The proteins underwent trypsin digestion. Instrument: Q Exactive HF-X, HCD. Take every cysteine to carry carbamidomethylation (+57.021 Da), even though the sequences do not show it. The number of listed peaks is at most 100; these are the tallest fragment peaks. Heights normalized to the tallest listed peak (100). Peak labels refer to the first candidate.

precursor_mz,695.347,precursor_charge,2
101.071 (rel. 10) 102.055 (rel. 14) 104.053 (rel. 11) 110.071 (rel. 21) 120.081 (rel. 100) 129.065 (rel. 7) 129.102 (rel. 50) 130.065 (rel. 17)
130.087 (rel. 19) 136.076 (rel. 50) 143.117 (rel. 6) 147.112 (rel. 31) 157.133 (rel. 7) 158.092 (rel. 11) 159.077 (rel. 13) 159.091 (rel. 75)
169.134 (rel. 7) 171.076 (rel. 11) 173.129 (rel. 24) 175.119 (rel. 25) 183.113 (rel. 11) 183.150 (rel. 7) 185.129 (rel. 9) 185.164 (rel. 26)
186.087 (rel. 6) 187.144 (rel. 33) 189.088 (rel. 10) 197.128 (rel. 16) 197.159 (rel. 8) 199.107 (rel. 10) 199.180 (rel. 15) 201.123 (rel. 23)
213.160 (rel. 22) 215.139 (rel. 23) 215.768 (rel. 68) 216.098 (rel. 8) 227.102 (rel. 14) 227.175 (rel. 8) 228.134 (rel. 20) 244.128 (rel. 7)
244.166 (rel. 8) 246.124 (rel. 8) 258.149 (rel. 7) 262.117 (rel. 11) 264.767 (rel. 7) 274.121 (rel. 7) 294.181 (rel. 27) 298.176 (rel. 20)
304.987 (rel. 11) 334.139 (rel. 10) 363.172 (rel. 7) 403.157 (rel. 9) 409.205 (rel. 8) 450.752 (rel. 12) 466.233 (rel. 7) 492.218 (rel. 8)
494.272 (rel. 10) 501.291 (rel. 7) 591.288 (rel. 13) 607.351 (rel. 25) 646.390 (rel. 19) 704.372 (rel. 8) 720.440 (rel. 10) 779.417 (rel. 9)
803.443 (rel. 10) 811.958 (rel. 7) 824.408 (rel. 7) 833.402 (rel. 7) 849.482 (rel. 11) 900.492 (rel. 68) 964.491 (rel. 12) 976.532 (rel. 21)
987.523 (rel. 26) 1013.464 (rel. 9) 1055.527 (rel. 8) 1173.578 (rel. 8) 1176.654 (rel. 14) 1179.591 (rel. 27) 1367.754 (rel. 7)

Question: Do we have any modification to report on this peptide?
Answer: No reportable modification.

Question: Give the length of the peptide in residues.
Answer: 12 amino acid residues.

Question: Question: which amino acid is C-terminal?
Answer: Arginine, written R.

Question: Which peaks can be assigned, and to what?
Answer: 175.119 -> y1, 363.172 -> y3, 492.218 -> y4, 591.288 -> y5, 704.372 -> y6, 803.443 -> y7, 900.492 -> y8, 450.752 -> y8++, 987.523 -> y9, 494.272 -> y9++, 1173.578 -> y10, 403.157 -> b3, 158.092 -> y1-NH3, 189.088 -> a2, 102.055 -> imm(E), 104.053 -> imm(M), 159.091 -> imm(W)

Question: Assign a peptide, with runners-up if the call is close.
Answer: TDWSPVIVEMGR (prob. 99%)

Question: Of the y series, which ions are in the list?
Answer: y1, y3, y4, y5, y6, y7, y8, y9 and y10.